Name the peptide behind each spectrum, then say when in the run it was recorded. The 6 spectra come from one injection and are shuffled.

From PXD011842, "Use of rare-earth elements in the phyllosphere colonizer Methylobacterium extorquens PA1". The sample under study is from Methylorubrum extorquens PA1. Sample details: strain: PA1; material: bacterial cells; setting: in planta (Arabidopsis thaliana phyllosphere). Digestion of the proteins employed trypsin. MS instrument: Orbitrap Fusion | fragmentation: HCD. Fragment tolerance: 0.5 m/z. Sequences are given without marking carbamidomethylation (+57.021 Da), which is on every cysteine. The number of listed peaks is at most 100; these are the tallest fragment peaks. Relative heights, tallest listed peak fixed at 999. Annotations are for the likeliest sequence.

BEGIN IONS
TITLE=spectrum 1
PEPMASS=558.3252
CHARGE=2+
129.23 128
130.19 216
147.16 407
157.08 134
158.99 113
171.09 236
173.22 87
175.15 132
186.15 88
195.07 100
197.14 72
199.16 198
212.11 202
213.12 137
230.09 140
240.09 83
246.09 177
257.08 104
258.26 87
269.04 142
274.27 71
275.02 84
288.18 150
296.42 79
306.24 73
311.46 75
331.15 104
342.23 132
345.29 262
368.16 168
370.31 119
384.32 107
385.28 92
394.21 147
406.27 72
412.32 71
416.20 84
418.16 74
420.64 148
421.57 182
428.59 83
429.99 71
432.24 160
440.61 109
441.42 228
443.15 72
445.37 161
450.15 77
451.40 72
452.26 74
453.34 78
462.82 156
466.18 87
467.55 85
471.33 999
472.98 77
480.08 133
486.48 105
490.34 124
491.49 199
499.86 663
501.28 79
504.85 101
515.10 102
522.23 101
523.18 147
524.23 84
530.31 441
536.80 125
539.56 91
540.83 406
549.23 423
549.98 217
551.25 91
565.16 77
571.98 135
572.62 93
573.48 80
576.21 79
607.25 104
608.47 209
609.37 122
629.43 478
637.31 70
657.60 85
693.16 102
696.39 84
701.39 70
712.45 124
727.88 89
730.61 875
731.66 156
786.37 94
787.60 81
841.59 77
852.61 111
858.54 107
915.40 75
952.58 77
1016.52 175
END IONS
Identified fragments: 129.23: a2+ or y1-H2O+ | 147.16: y1+ | 157.08: b2+ | 230.09: a3+ | 240.09: b3-H2O+ | 246.09: y2+ | 345.29: y3+ | 368.16: b4-H2O+ | 416.20: y4+ | 429.99: y8++ | 471.33: y9-H2O++ | 499.86: y10-H2O++ | 530.31: y5+ | 549.23: precursor-H2O++ | 629.43: y6+ | 730.61: y7+ | 731.66: y7+ M+1 | 841.59: y8-NH3+ | 858.54: y8+ | 952.58: b10-NH3+ | 1016.52: y10+
Candidate peptides: {"VGTQTVNAVVK": "99%"}
Elution time: 29.7 minutes

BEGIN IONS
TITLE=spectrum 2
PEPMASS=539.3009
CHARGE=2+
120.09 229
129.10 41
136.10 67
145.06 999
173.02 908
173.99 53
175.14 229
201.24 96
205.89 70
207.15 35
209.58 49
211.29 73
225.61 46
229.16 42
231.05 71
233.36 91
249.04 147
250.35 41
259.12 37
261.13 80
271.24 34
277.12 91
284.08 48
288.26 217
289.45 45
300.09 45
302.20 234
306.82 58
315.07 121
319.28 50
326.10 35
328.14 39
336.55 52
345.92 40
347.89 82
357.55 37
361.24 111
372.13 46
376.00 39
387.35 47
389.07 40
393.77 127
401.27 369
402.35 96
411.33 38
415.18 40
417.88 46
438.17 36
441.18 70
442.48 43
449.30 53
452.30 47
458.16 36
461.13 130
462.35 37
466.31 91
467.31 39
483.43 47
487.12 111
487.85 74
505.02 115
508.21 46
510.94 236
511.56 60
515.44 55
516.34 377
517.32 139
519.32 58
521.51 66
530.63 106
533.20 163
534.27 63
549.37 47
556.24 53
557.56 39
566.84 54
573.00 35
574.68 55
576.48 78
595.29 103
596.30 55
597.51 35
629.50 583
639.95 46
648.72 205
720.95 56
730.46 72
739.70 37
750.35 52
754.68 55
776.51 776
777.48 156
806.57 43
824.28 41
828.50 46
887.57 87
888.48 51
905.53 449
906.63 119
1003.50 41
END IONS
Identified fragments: 120.09: Imm-F | 145.06: a2+ | 173.02: b2+ | 175.14: y1+ | 271.24: y2-NH3+ | 284.08: b3-H2O+ | 288.26: y2+ | 302.20: b3+ | 401.27: y3+ | 402.35: y3+ M+1 | 449.30: b4+ | 516.34: y4+ | 517.32: y4+ M+1 | 530.63: precursor-H2O++ | 629.50: y5+ | 776.51: y6+ | 777.48: y6+ M+1 | 887.57: y7-H2O+ | 905.53: y7+ | 906.63: y7+ M+1
Candidate peptides: {"TAEFLDILR": "99%"}
Elution time: 78.4 minutes

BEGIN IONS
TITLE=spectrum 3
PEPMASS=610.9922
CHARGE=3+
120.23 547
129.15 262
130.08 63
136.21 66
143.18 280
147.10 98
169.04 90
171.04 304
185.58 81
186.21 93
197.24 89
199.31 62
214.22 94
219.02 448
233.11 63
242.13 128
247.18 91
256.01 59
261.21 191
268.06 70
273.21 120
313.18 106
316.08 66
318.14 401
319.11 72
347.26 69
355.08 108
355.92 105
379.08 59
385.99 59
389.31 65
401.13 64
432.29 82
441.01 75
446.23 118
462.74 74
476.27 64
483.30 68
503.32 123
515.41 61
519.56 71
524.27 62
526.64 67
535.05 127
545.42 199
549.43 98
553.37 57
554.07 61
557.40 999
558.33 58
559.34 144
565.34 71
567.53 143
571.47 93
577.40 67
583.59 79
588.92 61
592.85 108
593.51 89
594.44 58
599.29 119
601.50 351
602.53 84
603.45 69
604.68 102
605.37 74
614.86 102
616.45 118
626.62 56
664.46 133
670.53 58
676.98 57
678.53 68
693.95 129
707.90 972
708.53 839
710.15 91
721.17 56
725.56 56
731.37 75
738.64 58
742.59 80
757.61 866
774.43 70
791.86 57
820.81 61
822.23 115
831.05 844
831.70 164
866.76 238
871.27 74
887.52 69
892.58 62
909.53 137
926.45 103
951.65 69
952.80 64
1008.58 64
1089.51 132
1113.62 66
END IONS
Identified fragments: 120.23: Imm-F | 129.15: y1-H2O+ | 143.18: a2+ | 147.10: y1+ | 171.04: b2+ | 242.13: y2-H2O+ | 318.14: b3+ | 347.26: y3+ | 515.41: y5+ | 557.40: y10++ | 599.29: y6-NH3+ or b11-H2O++ | 614.86: y11++ | 616.45: y6+ | 664.46: y12++ | 731.37: y7+ | 757.61: y14++ | 831.05: y15++ | 866.76: y16++ | 887.52: y8+ | 926.45: b9-H2O+ | 1113.62: y10+
Candidate peptides: {"VAFVSVDPERDTPASLK": "99%"}
Elution time: 57.2 minutes

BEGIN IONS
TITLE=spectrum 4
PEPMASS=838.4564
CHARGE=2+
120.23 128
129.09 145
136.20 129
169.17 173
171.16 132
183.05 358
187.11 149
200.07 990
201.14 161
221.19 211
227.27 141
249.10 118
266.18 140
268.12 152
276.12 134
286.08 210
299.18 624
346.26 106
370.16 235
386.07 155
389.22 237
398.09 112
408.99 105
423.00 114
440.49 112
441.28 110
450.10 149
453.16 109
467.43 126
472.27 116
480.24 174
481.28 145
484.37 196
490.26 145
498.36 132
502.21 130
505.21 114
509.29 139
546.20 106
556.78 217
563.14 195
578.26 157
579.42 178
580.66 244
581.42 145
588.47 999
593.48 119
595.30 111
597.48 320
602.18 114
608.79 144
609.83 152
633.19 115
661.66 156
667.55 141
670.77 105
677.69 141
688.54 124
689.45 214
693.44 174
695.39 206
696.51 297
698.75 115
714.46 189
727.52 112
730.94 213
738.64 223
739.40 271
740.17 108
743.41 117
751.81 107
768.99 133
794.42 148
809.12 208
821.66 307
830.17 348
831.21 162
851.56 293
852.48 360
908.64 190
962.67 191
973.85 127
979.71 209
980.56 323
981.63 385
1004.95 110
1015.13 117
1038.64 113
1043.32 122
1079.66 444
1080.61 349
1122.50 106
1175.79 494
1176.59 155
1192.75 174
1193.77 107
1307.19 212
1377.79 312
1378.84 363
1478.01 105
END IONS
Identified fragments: 120.23: Imm-F | 183.05: b2-NH3+ | 200.07: b2+ | 276.12: y2+ | 299.18: b3+ | 370.16: b4+ | 480.24: y4+ | 484.37: b5+ | 579.42: b6-H2O+ | 597.48: b6+ | 689.45: y13++ | 695.39: y6+ | 696.51: b7+ | 794.42: y7+ | 851.56: y8+ | 980.56: y9+ | 981.63: b10+ | 1079.66: y10+ | 1080.61: y10+ M+1 | 1192.75: y11+ | 1193.77: y11+ M+1 | 1377.79: y13+
Candidate peptides: {"AQVANLVEGVSKGFEK": "99%"}
Elution time: 58.4 minutes

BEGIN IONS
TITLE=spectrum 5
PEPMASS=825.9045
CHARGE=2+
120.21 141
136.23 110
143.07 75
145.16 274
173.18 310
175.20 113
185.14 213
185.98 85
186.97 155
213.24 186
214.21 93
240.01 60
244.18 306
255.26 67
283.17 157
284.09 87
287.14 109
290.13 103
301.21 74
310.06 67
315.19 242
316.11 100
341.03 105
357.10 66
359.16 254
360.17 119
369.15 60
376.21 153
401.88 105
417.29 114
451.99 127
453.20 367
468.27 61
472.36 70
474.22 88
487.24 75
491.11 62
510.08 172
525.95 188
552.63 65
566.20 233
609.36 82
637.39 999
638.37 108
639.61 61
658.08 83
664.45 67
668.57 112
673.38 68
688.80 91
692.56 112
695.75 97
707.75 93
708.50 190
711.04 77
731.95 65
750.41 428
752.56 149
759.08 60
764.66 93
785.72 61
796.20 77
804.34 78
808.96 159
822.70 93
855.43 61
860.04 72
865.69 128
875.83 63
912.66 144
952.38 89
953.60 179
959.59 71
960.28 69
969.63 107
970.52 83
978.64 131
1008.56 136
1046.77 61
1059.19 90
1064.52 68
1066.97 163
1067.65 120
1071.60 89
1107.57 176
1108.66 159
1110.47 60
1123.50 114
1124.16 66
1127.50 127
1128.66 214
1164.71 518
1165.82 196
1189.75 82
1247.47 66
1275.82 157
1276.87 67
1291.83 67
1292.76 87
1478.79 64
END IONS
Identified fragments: 136.23: Imm-Y | 145.16: a2+ | 173.18: b2+ | 175.20: y1+ | 244.18: b3+ | 290.13: y2+ | 359.16: b4+ | 453.20: y3+ | 487.24: b5+ | 566.20: y4+ | 637.39: y5+ | 638.37: y5+ M+1 | 673.38: b7+ | 750.41: y6+ | 978.64: y8+ | 1107.57: y9+ | 1164.71: y10+ | 1165.82: y10+ M+1 | 1292.76: y11+ | 1478.79: y13+
Candidate peptides: {"TAADQGEDLIALYDR": "99%"}
Elution time: 71.1 minutes

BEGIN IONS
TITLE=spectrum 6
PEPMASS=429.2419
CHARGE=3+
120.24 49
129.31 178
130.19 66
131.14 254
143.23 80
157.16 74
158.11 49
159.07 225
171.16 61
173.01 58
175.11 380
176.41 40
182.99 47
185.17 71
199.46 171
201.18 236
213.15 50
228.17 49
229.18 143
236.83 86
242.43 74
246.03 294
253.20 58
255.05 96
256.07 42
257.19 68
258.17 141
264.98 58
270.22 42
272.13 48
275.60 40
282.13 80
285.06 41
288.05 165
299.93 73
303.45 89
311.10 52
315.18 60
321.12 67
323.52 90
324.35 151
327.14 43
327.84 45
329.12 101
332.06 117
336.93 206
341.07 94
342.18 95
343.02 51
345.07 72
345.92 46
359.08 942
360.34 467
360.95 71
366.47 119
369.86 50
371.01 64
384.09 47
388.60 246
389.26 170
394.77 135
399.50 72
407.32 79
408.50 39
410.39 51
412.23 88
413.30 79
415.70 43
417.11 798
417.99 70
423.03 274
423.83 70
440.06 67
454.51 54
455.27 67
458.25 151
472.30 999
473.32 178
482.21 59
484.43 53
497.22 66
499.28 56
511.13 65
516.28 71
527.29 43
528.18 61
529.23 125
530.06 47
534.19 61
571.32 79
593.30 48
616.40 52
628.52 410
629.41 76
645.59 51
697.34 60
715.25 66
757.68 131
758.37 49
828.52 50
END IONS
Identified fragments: 131.14: a2+ | 159.07: b2+ | 175.11: y1+ | 236.83: y4++ | 246.03: y2+ | 288.05: b3+ | 342.18: y3-NH3+ | 359.08: b4+ | 458.25: b5+ | 472.30: y4+ | 473.32: y4+ M+1 | 529.23: b6+ | 530.06: b6+ M+1 | 571.32: y5+ | 628.52: y6+ | 629.41: y6+ M+1 | 715.25: b8+ | 828.52: y8+
Candidate peptides: {"SAEAVAEGVILAR": "99%"}
Elution time: 59.1 minutes